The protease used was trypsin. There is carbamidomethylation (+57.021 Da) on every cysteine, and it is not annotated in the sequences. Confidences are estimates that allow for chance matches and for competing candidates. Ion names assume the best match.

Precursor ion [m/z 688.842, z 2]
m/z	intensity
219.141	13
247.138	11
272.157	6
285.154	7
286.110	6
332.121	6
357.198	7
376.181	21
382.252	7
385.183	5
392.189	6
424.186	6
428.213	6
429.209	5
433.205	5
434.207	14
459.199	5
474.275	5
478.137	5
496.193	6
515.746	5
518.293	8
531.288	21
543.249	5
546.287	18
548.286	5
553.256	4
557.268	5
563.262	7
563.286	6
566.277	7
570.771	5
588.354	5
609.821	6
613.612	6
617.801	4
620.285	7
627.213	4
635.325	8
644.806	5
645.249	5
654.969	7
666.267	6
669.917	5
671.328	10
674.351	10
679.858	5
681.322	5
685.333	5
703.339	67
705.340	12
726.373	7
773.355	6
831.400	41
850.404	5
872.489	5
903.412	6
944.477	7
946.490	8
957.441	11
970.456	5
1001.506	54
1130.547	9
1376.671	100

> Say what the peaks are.
474.275 -> y4 | 531.288 -> y5 +G | 703.339 -> y7 +GD | 831.400 -> y8 +Q | 944.477 -> y9 +I | 1001.506 -> y10 +G | 1130.547 -> y11 +E | 247.138 -> b2 +FV | 376.181 -> b3 +E | 433.205 -> b4 +G | 546.287 -> b5 +I | 674.351 -> b6 +Q | 903.412 -> b9 +GDG | 685.333 -> y7-H2O | 557.268 -> y11-NH3++ | 518.293 -> a5 | 1376.671 -> parent | 428.213 -> internal EGIQ

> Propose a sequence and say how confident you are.
FVEGIQGDGPVMK
Estimated probability: 99%